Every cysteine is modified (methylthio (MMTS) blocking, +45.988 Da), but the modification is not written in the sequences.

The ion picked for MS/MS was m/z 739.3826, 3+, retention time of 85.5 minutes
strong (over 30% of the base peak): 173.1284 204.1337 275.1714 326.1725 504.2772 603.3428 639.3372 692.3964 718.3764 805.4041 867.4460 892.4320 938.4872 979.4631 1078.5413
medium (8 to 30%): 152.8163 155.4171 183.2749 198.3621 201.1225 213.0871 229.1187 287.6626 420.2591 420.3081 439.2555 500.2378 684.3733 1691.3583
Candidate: SLPDLLAEVEAVSSSDVSAAAGK 90%
Mods: none
Formula: C94H158N24O37
Theoretical neutral mass: 2215.1220 Da
Share of listed intensity explained: 73%
Bonds covered: 10 of 22
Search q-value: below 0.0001
From protein: Cytochrome b-c1 complex subunit 2, mitochondrial (LOC103510564, A0A3Q0J125)
Location: 338-360
Assigned peaks: y2 +GK 204.1337, y3 +A 275.1714, y6 +SAA 504.2772, y7 +V 603.3428, y8 +D 718.3764, y9 +S 805.4041, y10 +S 892.4320, y11 +S 979.4631, y12 +V 1078.5413, b2 +SL 201.1225, b7-H2O 692.3964, a2 173.1284, internal-PD 213.0871, internal-DL 229.1187, internal-LPD 326.1725, internal-LPDL 439.2555, internal-PDLLAE 639.3372

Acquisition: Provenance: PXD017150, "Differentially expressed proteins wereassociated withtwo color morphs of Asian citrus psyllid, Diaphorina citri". The sample comes from Diaphorina citri. Protease: trypsin. For these measurements the instrument was Q Exactive.